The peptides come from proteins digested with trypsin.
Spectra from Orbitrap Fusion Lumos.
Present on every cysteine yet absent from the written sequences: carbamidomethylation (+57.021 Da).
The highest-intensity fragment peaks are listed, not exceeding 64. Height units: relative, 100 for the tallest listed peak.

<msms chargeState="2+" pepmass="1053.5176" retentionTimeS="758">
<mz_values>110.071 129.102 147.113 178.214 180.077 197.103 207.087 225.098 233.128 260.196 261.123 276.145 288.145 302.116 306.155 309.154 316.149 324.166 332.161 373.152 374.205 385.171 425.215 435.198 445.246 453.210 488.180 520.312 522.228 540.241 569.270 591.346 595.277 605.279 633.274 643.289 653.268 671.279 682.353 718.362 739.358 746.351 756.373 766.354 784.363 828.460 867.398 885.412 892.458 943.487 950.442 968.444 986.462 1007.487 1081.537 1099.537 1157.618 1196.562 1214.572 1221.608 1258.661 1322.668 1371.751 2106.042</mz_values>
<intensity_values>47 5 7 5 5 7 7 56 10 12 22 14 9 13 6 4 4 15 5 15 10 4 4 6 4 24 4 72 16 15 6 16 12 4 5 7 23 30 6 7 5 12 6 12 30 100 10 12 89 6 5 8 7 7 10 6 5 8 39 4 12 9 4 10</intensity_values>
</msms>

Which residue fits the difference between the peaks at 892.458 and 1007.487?
A gap of 115.029 fits aspartate (D), residue mass 115.027.

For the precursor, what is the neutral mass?
Taking the proton mass 1.00728 off the m/z and then multiplying by 2 gives 2105.021 Da.

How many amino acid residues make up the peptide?
The peptide has 19 residues.

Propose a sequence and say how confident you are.
HSVESMITTLDPGM[Oxidation]APYIK (high)

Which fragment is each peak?
y8-CH4SO+ 828.460
y8+ 892.458
y4+ 520.312
b2+ 225.098
immonium H 110.071
b11+ 1214.572
b7+ 784.363
b6+ 671.279
b4+ 453.210
b6-H2O+ 653.268
int. PY 261.123
y5+ 591.346
b5-H2O+ 522.228
b3+ 324.166
b5+ 540.241
int. PGM[Oxidation]A 373.152
int. PGM[Oxidation] 302.116
b7-H2O+ 766.354
y2+ 260.196
b8+ 885.412
y12-CH4SO+ 1258.661
int. PY-CO 233.128
b8-H2O+ 867.398
b10-H2O+ 1081.537
int. PYI 374.205
y12+ 1322.668
b9-H2O+ 968.444
b11-H2O+ 1196.562
y1+ 147.113
y9+ 1007.487
b2-H2O+ 207.087
b9+ 986.462
a6+ 643.289
a2+ 197.103
b10+ 1099.537
y9-CH4SO+ 943.487
a7+ 756.373
b3-H2O+ 306.155
b4-H2O+ 435.198
int. SMI 332.161
y11-CH4SO+ 1157.618
y1-H2O+ 129.102
int. SVE 316.149
int. APYI 445.246
a4+ 425.215
y11+ 1221.608
y13-CH4SO+ 1371.751

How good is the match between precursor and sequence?
The calculated m/z comes out at 1053.5159, for an error of +1.6 ppm.

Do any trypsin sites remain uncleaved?
Count: 0.